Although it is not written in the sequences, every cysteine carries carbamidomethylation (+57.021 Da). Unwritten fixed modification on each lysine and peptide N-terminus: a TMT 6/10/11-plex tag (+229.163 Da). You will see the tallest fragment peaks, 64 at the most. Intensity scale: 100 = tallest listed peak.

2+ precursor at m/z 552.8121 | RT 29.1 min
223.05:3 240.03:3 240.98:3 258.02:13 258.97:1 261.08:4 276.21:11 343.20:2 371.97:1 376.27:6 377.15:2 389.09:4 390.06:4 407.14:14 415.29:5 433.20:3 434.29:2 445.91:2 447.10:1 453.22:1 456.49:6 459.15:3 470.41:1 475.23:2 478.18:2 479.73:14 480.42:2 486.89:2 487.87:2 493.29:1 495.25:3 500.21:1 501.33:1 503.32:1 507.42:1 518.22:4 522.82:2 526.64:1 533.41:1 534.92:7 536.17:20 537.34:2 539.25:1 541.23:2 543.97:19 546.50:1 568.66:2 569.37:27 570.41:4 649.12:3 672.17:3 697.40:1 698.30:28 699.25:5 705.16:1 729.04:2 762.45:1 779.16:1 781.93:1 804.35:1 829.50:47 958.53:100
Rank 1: LLIEMEQ
How sure: 99%
Mods: only the fixed ones; Monoisotopic mass: 1103.6099 Da; Mass error: -0.3 ppm; Explained intensity: 73%; Cleavages seen: 5 of 6; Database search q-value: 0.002; Residues the ladder does not order: L1-L2
Fragment matches: 258.02 y2-H2O, 276.21 y2, 389.09 y3-H2O, 407.14 y3, 518.22 y4-H2O, 536.17 y4, 537.34 y4 M+1, 543.97 parent-H2O++, 569.37 b3, 570.41 b3 M+1, 649.12 y5, 698.30 b4, 699.25 b4 M+1, 829.50 b5, 958.53 b6

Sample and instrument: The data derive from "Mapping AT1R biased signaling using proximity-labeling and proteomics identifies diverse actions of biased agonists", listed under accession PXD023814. Organism: Homo sapiens. Recorded for this sample: material: cells (streptavidin-enriched proximity-labeled proteins); genotype: doxycycline-inducible AT1R-APEX overexpression; extract: biotin-streptavidin enrichment; method: TMT multiplexed labeling, Orbitrap. Digested with trypsin. The method of fragmentation was CID. MS2 resolution: low (0.5 m/z tolerance).